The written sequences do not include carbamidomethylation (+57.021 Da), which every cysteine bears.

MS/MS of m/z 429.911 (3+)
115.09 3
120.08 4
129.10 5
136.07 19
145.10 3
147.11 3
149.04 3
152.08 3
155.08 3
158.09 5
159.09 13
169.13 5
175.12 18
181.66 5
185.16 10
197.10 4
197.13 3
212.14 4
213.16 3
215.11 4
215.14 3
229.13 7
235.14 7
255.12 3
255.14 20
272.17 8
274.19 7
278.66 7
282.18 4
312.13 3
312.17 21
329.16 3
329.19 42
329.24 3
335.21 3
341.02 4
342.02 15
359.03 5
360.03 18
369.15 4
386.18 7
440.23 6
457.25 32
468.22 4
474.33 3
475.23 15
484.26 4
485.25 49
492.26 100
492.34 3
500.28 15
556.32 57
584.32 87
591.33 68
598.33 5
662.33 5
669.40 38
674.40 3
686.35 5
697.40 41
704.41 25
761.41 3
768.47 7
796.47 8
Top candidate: GRDGVVIVYGPR
Est. probability: 99%
Modified residues: none
Chemical formula: C57H94N18O16
Cleavages seen: 9 of 11
Source protein: Probable multifunctional mycocerosic acid synthase membrane-associated Mas (mas, I6Y231)
Position in protein: 1271-1282
Observed mass: 1286.711 Da
Order not fixed by the main ion series: G1-D3
Labelled peaks: imm. Y = 136.07; int. GP = 155.08; y1-NH3 = 158.09; y1 = 175.12; int. VI-CO = 185.16; b2-NH3 = 197.10; int. VI = 213.16; y2-NH3 = 255.14; y2 = 272.17; b3-NH3 = 312.13; y3-NH3 = 312.17; b3 = 329.16; y3 = 329.19; b4-NH3 = 369.15; b4 = 386.18; a5 = 457.25; b5-NH3 = 468.22; y4-NH3 = 475.23; b5 = 485.25; y4 = 492.26; a6 = 556.32; b6 = 584.32; y5 = 591.33; a7 = 669.40; b7 = 697.40; y6 = 704.41; a8 = 768.47; b8 = 796.47

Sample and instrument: Sampled organism(s): Mycobacterium tuberculosis H37Rv. The study uses induction of the ribosome-stalling toxin VapC4 in Mycobacterium tuberculosis to find newly synthesized proteins and help annotate open reading frames. A vapC4 expression plasmid was induced (or not) with anhydrotetracycline in a parental strain and a vapBC4 deletion strain, and nascent proteins were labelled and enriched. The protease used was trypsin. Data were collected on Orbitrap Eclipse.